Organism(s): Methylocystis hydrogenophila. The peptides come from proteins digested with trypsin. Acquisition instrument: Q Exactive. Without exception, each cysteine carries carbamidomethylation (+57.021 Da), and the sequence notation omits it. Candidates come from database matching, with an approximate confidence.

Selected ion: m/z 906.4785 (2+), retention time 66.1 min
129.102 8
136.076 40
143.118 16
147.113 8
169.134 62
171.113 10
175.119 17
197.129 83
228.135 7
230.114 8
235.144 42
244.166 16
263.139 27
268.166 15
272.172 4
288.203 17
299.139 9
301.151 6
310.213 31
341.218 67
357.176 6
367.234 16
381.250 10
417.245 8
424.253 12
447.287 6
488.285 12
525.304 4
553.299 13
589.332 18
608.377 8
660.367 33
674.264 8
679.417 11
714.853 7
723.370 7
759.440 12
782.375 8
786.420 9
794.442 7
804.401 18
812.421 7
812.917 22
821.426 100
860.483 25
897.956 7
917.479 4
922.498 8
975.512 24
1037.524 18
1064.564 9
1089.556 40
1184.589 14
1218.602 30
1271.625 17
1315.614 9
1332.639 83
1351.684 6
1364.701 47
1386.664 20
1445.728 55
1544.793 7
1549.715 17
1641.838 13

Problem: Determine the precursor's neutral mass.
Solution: Subtract 1.00728 from the m/z and multiply the result by 2: 1810.942 Da.

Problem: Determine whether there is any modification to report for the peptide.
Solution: The answer is no.

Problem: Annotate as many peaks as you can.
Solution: 143.118 (a2), 169.134 (int(VP-CO)), 171.113 (b2), 175.119 (y1), 197.129 (int(VP)), 228.135 (int(IN)), 268.166 (b3), 288.203 (y2), 310.213 (int(PVI)), 357.176 (int(INE)), 367.234 (b4), 417.245 (y3), 424.253 (int(PVIN)), 488.285 (y4), 553.299 (int(PVINE)), 589.332 (y5), 660.367 (y6), 714.853 (y13-NH3^2+), 723.370 (y13^2+), 759.440 (y7), 812.421 (y15-H2O^2+), 812.917 (y15-NH3^2+), 821.426 (y15^2+), 860.483 (y8), 975.512 (y9), 1089.556 (y10), 1218.602 (y11), 1315.614 (y12-NH3), 1332.639 (y12), 1445.728 (y13), 1544.793 (y14), 1641.838 (y15)

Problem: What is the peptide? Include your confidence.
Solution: AVPVINENDTVATAEIR
Confidence: secure, 99%

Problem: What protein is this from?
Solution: Glutamate 5-kinase (proB, A0A9W6GTT2, Methylocystis echinoides), residues 139 to 155; number of other genes with the same peptide: 1.

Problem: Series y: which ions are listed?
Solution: y1, y2, y3, y4, y5, y6, y7, y8, y9, y10, y11, y12, y13, y14 and y15.